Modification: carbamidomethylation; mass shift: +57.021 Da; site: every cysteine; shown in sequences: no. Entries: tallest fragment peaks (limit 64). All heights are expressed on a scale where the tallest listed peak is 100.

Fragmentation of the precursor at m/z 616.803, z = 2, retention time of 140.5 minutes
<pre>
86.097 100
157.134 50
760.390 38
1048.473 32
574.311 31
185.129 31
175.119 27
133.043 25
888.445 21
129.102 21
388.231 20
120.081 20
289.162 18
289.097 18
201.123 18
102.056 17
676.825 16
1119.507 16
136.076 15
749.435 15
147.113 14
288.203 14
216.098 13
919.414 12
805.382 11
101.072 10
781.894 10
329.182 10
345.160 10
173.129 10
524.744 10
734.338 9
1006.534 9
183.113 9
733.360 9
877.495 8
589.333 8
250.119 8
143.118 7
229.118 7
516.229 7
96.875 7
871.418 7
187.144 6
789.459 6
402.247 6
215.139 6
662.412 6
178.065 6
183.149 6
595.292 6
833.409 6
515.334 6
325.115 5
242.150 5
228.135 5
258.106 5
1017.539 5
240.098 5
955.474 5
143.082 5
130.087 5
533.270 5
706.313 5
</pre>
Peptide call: IACQWWVNR (almost certain, 99%)
Calculated monoisotopic mass: 1231.5920 Da
Share of listed intensity explained: 53%
Cleavages seen: 8 of 8
Stretches of unproven order: none
Assignments: 86.097 imm L/I | 101.072 imm Q | 133.043 imm C(cam) | 157.134 a2 | 175.119 y1 | 185.129 b2 | 289.097 int CQ | 289.162 y2 | 345.160 b3 | 388.231 y3 | 516.229 y7-NH3 2+ | 524.744 y7 2+ | 574.311 y4 | 760.390 y5 | 871.418 y6-NH3 | 888.445 y6 | 1048.473 y7 | 1119.507 y8

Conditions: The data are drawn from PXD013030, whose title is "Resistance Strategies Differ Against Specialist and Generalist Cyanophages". Recorded for this sample: organism: Synechococcus; treatment: cyanophage infection. Cleavage enzyme: trypsin. The instrument was Q Exactive, and the fragmentation method was HCD.